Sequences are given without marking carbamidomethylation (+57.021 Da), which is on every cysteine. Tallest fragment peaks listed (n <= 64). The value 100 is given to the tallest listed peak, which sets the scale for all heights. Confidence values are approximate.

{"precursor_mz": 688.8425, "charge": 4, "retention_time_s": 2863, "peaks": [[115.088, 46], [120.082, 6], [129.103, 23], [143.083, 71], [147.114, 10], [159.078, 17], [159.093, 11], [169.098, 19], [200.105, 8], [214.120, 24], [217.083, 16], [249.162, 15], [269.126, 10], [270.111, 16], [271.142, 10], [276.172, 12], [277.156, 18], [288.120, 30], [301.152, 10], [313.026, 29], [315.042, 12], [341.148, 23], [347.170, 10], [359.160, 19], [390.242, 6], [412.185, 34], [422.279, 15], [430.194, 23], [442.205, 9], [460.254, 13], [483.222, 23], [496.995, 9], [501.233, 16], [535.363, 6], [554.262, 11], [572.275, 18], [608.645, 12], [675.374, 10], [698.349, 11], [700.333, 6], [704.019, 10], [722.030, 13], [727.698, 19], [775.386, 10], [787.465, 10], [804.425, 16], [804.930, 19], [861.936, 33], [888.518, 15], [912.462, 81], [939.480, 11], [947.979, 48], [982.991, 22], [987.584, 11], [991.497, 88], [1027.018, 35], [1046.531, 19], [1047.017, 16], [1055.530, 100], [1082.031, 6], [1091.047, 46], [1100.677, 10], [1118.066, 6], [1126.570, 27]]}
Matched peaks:
y1: 147.114
y3: 422.279
y4: 535.363
y11++: 675.374
y13++: 804.425
y14++: 861.936
y15++: 912.462
y15+++: 608.645
y16++: 947.979
y17++: 991.497
y18++: 1027.018
y19++: 1055.530
y19+++: 704.019
y20++: 1091.047
y20+++: 727.698
y21++: 1126.570
b2: 143.083
b3: 214.120
b4: 301.152
b5: 430.194
b6: 501.233
b7: 572.275
b9: 700.333
y1-H2O: 129.103
y16-NH3++: 939.480
y17-NH3++: 982.991
y19-H2O++: 1046.531
y19-NH3++: 1047.017
y20-H2O++: 1082.031
y21-NH3++: 1118.066
b5-H2O: 412.185
b6-H2O: 483.222
b7-H2O: 554.262
a2: 115.088
int(AS): 159.078
int(AAG): 200.105
int(SE): 217.083
int(ASE-H2O): 270.111
int(AAAG): 271.142
int(FK): 276.172
int(ASE): 288.120
int(AASE): 359.160
Imm-F: 120.082
y13++ isotope: 804.930
Potential peptides:
1) AAASEAAAGASATDEEARDELTEIFKK - 0.99
Theoretical neutral mass: 2751.3199 Da
Intensity explained: 80%
Protein match: Ubiquitin-associated domain-containing protein 1 (UBAC1, Q9BSL1)
Position in protein: 254-280
Taxon: Homo sapiens
Precursor neutral mass: 2751.341 Da

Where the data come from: Sampled organism(s): Homo sapiens. Fragmented using HCD.